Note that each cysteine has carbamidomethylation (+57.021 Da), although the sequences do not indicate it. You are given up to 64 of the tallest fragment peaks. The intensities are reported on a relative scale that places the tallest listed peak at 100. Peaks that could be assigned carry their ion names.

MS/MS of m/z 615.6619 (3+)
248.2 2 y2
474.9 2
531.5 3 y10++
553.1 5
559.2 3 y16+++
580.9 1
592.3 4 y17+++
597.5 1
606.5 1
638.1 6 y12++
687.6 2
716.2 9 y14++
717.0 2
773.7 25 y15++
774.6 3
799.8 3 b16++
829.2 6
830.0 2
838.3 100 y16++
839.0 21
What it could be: {"AVEDGVNVIGLTRGTDTK": "99%"}
Elemental formula: C77H133N23O29; Theoretical neutral mass: 1843.9640 Da; Precursor mass error: -0.0 ppm; Share of listed intensity explained: 77%; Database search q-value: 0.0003; Source protein: Transcription attenuation protein MtrB (mtrB, P19466); Observed mass: 1843.964 Da

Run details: Species sampled: Bacillus subtilis subsp. subtilis str. 168. The sample: strain: 168 trp+; material: cells (intracellular proteins); extract: Lys-C digest; method: LTQ Orbitrap Elite, CID. Precursors were fragmented using CID. Fragment masses are of low resolution, good to about 0.5 m/z.